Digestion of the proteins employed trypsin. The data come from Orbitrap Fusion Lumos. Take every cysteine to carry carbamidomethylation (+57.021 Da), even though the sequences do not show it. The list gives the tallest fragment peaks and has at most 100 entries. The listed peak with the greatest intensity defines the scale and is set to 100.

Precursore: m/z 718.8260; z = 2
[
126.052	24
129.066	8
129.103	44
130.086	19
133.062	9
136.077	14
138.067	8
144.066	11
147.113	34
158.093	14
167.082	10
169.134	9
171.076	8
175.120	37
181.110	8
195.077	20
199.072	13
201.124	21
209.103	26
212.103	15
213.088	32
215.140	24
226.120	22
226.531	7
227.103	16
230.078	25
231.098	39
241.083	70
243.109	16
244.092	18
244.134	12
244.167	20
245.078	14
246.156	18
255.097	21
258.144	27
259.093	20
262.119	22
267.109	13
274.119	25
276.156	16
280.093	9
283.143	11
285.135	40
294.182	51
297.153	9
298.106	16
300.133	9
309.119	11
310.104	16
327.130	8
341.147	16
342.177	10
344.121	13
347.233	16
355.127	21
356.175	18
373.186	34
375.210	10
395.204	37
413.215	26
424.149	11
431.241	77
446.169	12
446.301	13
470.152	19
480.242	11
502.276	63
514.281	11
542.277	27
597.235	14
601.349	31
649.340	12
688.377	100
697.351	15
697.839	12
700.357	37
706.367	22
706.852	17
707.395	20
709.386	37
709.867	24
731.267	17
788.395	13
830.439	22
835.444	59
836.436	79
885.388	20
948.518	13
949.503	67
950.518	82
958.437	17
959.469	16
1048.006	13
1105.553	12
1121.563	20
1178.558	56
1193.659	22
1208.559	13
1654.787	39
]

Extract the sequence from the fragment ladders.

The precursor has m/z 718.8260 and charge 2+, which gives a neutral mass of 1435.637 Da.

y series from the C-terminal end, starting value H2O + H+ (19.018):
y1 147.113: +128.095 = K
y2 294.182: +147.069 = F
y3 431.241: +137.059 = H
y4 502.276: +71.035 = A
y5 601.349: +99.073 = V
y6 688.377: +87.028 = S
y7 835.444: +147.067 = F
y8 949.503: +114.059 = N
y? 1178.558: +229.055 = a gap (could be D + N, in either order)
Difference between MH+ and the last y ion: 258.09 = a mass that would fit E + E

These singly charged ions give only part of the sequence: <gap 258.09><gap 229.055>NFSVAHFK.

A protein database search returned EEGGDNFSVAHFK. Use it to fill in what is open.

EE accounts for the 258.09 gap (calc. 258.085).
GGD accounts for the 229.055 gap (calc. 229.070).
Its calculated mass is 1435.637 Da, and the precursor gives 1435.637.

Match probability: 99%
What each peak is: 129.103 [y1-H2O]; 130.086 [y1-NH3]; 147.113 [y1]; 230.078 [GGD internal]; 231.098 [a2]; 241.083 [b2-H2O]; 244.092 [EGG internal]; 258.144 [SVA internal]; 259.093 [b2]; 294.182 [y2]; 298.106 [b3-H2O]; 344.121 [GGDN internal]; 355.127 [b4-H2O]; 356.175 [AHF internal]; 395.204 [SVAH internal]; 431.241 [y3]; 470.152 [b5-H2O]; 502.276 [y4]; 601.349 [y5]; 688.377 [y6]; 731.267 [b7-H2O]; 835.444 [y7]; 949.503 [y8]; 1178.558 [y11]